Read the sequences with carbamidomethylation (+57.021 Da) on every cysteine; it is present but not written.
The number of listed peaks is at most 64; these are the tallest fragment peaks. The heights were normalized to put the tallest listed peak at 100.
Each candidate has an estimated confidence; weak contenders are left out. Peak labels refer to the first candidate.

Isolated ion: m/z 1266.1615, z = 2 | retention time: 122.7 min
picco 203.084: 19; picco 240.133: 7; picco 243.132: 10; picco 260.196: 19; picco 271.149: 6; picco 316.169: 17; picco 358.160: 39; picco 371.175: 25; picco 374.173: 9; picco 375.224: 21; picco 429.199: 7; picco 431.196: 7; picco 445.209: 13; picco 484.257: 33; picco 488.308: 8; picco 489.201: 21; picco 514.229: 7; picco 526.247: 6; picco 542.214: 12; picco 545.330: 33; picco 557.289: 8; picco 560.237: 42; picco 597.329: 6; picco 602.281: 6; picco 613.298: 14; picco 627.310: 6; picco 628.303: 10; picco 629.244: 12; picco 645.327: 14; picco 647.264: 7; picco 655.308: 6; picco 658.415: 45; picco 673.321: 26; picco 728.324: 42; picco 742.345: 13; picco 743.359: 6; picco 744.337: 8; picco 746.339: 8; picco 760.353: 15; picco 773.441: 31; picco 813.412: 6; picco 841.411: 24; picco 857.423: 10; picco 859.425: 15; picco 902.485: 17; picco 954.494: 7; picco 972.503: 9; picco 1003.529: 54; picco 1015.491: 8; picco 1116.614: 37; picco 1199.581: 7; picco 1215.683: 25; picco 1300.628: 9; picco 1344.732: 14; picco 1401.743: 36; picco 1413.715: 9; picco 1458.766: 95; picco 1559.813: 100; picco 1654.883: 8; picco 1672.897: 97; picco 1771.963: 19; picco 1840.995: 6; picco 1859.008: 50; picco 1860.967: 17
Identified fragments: 260.20 [y2 +LK], 375.22 [y3 +D], 488.31 [y4 +L], 545.33 [y5 +G], 658.42 [y6 +L], 773.44 [y7 +D], 902.49 [y8 +E], 1003.53 [y9 +T], 1116.61 [y10 +I], 1215.68 [y11 +V], 1344.73 [y12 +E], 1401.74 [y13 +G], 1458.77 [y14 +G], 1559.81 [y15 +T], 1672.90 [y16 +L], 1771.96 [y17 +V], 1859.01 [y18 +S], 203.08 [b2 +AM], 316.17 [b3 +L], 445.21 [b4 +E], 560.24 [b5 +D], 673.32 [b6 +I], 760.35 [b7 +S], 859.43 [b8 +V], 972.50 [b9 +L], 1654.88 [y16-18], 1841.00 [y18-18], 655.31 [b6-18], 742.35 [b7-18], 841.41 [b8-18], 954.49 [b9-18], 645.33 [a6], 243.13 [internal LE], 358.16 [internal LED], 374.17 [internal MLE], 489.20 [internal MLED]
First choice: AMLEDISVLTGGEVITEDLGLDLK - 0.99
Modifications: none; Error: -0.1 ppm; Source protein: Chaperonin GroEL (groEL, A0ABM5LTA9); Precursor neutral mass: 2530.308 Da; Stretches of unproven order: A1-M2, L23-K24

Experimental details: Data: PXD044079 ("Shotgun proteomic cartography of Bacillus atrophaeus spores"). The origin of the sample is Bacillus atrophaeus ATCC 9372. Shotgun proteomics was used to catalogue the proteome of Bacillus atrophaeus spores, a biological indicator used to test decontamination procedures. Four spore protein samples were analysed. Conditions of this sample: strain: ATCC 9372; material: spores; extract: SDS-PAGE single band, trypsin digest. The digest was prepared with trypsin. The mass spectrometer was Q Exactive HF.